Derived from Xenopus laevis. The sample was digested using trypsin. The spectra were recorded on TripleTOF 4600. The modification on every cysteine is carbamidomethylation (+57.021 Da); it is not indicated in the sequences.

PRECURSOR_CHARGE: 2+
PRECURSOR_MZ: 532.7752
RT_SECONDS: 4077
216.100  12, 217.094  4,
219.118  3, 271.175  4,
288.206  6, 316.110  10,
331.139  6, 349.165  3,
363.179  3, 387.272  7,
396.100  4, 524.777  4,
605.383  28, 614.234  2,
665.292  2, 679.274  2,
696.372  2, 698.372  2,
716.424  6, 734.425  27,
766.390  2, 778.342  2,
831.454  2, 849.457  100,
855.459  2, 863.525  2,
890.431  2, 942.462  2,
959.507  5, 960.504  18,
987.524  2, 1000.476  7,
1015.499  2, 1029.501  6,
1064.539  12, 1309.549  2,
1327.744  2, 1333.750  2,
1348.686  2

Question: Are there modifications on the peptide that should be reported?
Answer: No reportable modification.

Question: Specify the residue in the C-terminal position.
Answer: The residue is arginine (R).

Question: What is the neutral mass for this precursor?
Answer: 1063.536 Da, which is the difference m/z − 1.00728 multiplied by 2.

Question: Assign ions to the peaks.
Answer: 288.21 = y(2) +IR | 387.27 = y(3) +V | 605.38 = y(5) +AF | 734.43 = y(6) +E | 849.46 = y(7) +D | 216.10 = b(2) +SQ | 890.43 = b(8) | 271.18 = y(2)-NH3 | 716.42 = y(6)-H2O | 959.51 = y(8)-H2O | 1064.54 = parent

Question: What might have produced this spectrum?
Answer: SQDEAFVIR (0.99)

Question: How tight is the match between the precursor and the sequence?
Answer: Computed m/z 532.7722, giving +5.7 ppm error.